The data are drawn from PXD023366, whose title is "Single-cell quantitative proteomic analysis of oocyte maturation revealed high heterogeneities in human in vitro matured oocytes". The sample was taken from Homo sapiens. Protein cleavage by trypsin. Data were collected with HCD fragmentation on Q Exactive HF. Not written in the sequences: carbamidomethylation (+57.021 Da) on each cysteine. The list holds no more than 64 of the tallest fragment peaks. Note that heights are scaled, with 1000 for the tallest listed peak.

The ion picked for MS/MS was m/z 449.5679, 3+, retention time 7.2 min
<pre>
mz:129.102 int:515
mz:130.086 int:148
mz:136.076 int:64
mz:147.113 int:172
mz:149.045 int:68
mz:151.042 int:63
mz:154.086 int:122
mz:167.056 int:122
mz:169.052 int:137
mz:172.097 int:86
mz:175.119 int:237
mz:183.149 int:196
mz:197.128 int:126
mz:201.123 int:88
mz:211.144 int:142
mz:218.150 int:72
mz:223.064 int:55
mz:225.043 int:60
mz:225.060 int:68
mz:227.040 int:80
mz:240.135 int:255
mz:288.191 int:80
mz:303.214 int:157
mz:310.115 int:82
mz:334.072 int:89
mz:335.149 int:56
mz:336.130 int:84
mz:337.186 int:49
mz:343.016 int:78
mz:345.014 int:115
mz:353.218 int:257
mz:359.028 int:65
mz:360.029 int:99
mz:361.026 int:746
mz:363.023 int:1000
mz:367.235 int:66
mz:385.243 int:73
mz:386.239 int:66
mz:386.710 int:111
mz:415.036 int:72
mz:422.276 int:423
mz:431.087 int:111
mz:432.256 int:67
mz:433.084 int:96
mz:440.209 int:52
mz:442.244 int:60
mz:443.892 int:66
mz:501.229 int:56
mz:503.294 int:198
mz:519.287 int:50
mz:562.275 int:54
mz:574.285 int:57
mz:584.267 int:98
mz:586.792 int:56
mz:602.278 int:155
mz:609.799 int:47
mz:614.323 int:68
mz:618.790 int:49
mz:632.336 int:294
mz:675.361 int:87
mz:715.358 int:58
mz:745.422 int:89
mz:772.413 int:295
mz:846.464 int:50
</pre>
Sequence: KGGEETLEAEKR (almost certain, 99%)
Calculated mass: 1345.6838 Da
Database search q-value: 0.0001
From protein: Paralemmin-3 (PALM3, A6NDB9)
Protein's organism: Homo sapiens
Order not shown by the fragments: G2-E5
Annotated peaks:
175.12  y1
303.21  y2
432.26  y3
503.29  y4
632.34  y5
745.42  y6
846.46  y7
609.80  y11²⁺
501.23  b5
602.28  b6
715.36  b7
586.79  b11²⁺
614.32  y5-H2O
584.27  b6-H2O
574.29  a6
443.89  p-NH3³⁺